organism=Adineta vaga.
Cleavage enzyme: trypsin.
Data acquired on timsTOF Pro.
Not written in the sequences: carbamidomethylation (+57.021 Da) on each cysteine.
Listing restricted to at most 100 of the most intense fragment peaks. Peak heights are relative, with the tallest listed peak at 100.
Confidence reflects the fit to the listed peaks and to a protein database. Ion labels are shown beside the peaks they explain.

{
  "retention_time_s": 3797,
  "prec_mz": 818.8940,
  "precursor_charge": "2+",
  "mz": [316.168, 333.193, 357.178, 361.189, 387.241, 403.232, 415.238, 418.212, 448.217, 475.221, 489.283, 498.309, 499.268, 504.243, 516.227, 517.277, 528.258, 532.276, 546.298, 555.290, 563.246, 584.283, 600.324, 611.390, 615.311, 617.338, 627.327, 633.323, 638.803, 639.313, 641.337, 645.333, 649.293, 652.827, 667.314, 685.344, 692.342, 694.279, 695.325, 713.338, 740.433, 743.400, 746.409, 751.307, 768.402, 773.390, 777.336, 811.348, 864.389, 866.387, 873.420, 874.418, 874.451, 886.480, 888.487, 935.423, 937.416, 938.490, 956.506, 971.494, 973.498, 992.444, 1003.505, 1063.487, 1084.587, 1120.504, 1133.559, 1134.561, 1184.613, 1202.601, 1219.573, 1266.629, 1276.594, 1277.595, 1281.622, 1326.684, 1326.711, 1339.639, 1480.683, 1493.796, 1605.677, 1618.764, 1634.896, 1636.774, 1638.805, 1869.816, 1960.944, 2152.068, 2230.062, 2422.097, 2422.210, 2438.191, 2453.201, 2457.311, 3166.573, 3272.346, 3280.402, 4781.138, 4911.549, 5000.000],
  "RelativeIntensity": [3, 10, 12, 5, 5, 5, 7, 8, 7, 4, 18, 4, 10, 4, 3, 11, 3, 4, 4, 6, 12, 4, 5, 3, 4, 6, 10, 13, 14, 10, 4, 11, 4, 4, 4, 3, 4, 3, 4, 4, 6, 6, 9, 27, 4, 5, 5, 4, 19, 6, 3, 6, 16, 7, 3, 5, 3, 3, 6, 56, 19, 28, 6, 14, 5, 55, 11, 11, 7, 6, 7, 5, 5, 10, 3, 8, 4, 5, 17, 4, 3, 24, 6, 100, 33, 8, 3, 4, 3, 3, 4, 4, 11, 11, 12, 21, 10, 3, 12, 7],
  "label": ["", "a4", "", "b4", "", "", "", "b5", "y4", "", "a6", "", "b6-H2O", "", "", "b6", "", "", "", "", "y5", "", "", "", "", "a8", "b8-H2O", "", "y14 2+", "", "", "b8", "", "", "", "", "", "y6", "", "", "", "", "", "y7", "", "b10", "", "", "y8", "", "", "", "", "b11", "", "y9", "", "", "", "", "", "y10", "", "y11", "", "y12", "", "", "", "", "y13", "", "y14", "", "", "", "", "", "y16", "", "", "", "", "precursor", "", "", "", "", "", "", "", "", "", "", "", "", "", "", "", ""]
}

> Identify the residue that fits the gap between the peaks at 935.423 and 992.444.
The gap equals 57.021 and corresponds to glycine (G), which has a residue mass of 57.021.

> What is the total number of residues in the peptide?
It has 18 residues.

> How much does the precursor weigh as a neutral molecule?
With 1.00728 as the proton mass, (m/z − 1.00728) × 2 = 1635.773 Da.

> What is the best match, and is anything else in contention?
GVGFGVGAGALGMDTGDR
Confidence in the match: confident, 99%
Competing matches: none

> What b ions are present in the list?
b4, b5, b6, b8, b10 and b11.

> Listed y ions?
y4, y5, y6, y7, y8, y9, y10, y11, y12, y13, y14 and y16.